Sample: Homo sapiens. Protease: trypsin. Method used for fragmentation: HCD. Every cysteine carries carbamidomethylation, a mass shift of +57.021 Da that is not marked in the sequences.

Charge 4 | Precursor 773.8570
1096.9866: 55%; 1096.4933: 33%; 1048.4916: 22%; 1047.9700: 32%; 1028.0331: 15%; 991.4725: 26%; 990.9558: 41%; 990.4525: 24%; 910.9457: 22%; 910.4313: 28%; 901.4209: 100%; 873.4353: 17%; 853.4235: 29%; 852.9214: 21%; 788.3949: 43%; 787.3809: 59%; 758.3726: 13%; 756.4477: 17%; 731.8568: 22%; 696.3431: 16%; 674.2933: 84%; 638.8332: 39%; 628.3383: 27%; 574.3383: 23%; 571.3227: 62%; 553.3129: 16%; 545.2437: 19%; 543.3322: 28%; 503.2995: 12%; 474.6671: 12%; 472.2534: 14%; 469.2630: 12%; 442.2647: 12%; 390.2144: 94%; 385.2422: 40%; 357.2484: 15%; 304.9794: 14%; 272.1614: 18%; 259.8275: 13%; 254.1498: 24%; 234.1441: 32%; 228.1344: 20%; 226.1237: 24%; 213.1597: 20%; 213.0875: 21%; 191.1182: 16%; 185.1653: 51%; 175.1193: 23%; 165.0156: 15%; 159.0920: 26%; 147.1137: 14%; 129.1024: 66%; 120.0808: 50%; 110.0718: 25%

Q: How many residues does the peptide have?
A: Residues: 25.

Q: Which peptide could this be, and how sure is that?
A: REVCELNPDCDELADHIGFQEAYRR
Confidence: 0.99

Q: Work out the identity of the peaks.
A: 175.1193 = y1, 638.8332 = y10++, 696.3431 = y11++, 731.8568 = y12++, 788.3949 = y13++, 852.9214 = y14++, 910.4313 = y15++, 990.4525 = y16++, 1047.9700 = y17++, 1096.4933 = y18++, 545.2437 = b4, 674.2933 = b5, 787.3809 = b6, 901.4209 = b7, 110.0718 = imm. H, 120.0808 = imm. F, 853.4235 = y14++ M+1, 990.9558 = y16++ M+1, 1096.9866 = y18++ M+1

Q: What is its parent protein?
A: Osteocalcin (BGLAP, P02818), residues 71 to 95.